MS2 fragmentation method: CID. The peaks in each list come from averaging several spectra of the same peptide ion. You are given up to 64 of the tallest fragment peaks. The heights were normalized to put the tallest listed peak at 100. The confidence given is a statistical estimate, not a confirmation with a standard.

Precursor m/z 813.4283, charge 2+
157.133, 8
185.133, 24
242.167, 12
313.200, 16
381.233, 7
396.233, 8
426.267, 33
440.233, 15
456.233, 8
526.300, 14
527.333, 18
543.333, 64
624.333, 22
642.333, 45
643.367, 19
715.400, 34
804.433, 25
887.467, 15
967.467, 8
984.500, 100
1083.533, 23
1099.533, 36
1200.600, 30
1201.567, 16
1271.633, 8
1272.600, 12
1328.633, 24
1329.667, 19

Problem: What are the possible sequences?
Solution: ALIGATDPGDATPGTIR
Conf.: confident
Next best: none

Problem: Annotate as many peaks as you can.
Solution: 157.13 (a2), 185.13 (b2), 426.27 (b5), 526.30 (y5-NH3), 527.33 (b6), 543.33 (y5), 624.33 (b7-H2O), 642.33 (b7), 715.40 (y7), 804.43 (parent-H2O^2), 887.47 (y9), 967.47 (y10-NH3), 984.50 (y10), 1083.53 (b12), 1099.53 (y11), 1200.60 (y12), 1271.63 (y13), 1328.63 (y14)

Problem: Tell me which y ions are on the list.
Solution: y5, y7, y9, y10, y11, y12, y13 and y14.